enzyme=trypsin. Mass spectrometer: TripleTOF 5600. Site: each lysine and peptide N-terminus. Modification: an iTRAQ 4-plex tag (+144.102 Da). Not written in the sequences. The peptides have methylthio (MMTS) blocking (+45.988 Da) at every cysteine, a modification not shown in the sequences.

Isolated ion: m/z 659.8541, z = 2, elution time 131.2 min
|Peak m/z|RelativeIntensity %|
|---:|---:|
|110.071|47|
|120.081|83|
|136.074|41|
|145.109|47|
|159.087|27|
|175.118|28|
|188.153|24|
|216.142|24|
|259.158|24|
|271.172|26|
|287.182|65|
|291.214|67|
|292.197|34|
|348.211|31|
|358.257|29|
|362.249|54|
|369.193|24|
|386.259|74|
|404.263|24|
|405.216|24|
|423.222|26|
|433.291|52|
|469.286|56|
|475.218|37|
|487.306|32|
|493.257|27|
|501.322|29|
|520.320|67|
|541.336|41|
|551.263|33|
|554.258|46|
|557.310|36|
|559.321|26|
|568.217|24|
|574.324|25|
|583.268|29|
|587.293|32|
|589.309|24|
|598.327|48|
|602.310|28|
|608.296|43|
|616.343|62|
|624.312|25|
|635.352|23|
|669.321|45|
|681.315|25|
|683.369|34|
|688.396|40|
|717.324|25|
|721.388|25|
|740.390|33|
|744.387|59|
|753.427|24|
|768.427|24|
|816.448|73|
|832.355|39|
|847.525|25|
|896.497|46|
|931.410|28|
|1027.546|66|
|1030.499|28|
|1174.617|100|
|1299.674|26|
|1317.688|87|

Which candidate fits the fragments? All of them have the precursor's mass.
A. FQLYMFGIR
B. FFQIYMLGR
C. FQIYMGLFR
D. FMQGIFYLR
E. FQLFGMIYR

The answer is FMQGIFYLR, option D. The counts of b and y ions that match are 2 for A, 2 for B, 2 for C, 8 for D and 2 for E.

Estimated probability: 0.99
What each peak is: 120.081 -> Imm-F, 1027.546 -> y8+, 598.327 -> y4+, 145.109 -> intact tag, 896.497 -> y7+, 608.296 -> b4+, 136.074 -> Imm-Y, 175.118 -> y1+, 271.172 -> y2-NH3+, 423.222 -> b2+, 721.388 -> b5+, 768.427 -> y6+